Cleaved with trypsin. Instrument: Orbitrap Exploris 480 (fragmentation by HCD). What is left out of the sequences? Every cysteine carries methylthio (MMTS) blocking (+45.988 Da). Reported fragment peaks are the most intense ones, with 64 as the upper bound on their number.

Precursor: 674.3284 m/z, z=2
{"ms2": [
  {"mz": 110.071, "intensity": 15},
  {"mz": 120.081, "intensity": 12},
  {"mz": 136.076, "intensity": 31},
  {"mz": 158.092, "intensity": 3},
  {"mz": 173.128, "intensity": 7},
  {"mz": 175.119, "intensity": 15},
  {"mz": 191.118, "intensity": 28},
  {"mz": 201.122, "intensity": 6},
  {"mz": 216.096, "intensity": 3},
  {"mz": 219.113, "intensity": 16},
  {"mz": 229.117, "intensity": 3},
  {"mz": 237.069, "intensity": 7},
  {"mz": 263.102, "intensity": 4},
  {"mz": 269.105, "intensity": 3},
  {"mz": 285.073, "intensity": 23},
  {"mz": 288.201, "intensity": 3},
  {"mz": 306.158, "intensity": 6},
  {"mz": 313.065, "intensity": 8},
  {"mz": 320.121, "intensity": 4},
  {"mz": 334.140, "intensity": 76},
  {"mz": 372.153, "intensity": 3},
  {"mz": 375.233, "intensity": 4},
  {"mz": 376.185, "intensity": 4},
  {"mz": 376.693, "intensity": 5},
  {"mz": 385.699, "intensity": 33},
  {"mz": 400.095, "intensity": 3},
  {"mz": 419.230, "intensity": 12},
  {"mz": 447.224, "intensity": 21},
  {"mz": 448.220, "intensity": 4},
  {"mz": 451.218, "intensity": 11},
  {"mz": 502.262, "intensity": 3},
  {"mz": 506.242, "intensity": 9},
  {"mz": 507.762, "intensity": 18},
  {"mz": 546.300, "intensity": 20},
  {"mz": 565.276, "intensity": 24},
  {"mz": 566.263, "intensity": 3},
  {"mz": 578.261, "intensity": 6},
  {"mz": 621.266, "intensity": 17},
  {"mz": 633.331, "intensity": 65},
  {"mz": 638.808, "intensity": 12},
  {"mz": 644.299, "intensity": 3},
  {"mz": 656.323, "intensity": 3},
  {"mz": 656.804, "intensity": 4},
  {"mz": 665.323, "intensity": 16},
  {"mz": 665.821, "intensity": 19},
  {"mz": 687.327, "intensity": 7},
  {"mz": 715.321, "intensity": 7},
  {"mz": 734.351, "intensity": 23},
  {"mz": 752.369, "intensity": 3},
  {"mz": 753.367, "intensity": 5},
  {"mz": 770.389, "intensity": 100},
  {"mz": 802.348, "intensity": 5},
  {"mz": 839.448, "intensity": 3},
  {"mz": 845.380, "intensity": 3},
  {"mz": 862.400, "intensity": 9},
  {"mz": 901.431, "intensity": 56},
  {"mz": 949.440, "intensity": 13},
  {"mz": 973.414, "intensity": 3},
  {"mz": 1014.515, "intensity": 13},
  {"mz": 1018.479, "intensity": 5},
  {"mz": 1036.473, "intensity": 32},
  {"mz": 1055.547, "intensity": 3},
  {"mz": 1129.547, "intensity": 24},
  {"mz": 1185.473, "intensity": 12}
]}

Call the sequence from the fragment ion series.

Precursor m/z = 674.3284, charge = 2+, neutral mass = 1346.642 Da.

The y series goes from the C-terminus, and its starting value is water plus a proton (19.018):
y1 175.119: +156.101 = R
y2 288.201: +113.082 = L/I
y3 375.233: +87.032 = S
y5 546.300: +171.067 = maybe G + N; order not shown
y6 633.331: +87.031 = S
y7 770.389: +137.058 = H
y8 901.431: +131.042 = M
y9 1014.515: +113.084 = L/I
y10 1129.547: +115.032 = D
What remains between the final y ion and the whole peptide (MH+)? 218.10 = maybe A + F; order not shown

Series: b; read from: N-terminus; start: a proton (1.007):
b2 219.113: +218.106 = maybe A + F; order not shown
b3 334.140: +115.027 = D
b4 447.224: +113.084 = L/I
b5 578.261: +131.037 = M
b6 715.321: +137.060 = H
b7 802.348: +87.027 = S
b9 973.414: +171.066 = maybe G + N; order not shown
Difference between MH+ less water and the last b ion: 356.22 = an unread stretch

Result: [gap 218.106]DLMHS[gap 171.066]SLR, incomplete where a mass is shown. L stands for leucine or isoleucine, which have the same mass.

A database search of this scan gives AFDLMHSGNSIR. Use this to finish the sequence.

- AF: calculated 218.106, observed 218.106
- GN: calculated 171.064, observed 171.066
Its calculated mass is 1346.640 Da, and the precursor gives 1346.642.

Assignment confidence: 99%
Assignments: Imm-H at 110.07 | Imm-F at 120.08 | y1-17 at 158.09 | int SI-28 at 173.13 | y1 at 175.12 | a2 at 191.12 | int SI at 201.12 | b2 at 219.11 | int DL at 229.12 | int FD at 263.10 | int MH at 269.11 | y2 at 288.20 | b3 at 334.14 | y3 at 375.23 | int FDL at 376.19 | y7-18^2 at 376.69 | y7^2 at 385.70 | a4 at 419.23 | b4 at 447.22 | y8^2 at 451.22 | y9^2 at 507.76 | y5 at 546.30 | y10^2 at 565.28 | b5 at 578.26 | y6 at 633.33 | y11^2 at 638.81 | precursor-18^2 at 665.32 | precursor-18^2 M+1 at 665.82 | a6 at 687.33 | b6 at 715.32 | y7-17 at 753.37 | y7 at 770.39 | b7 at 802.35 | y8 at 901.43 | b9 at 973.41 | y9 at 1014.52 | y10 at 1129.55
Looks chimeric with: YCSSQIDAEMR/2 at m/z 674.77, with y2 at 306.16 | b2 at 313.07 | y4 at 506.24 | y5 at 621.27 | y6 at 734.35 | y8 at 949.44 | y9 at 1036.47 | y10 at 1185.47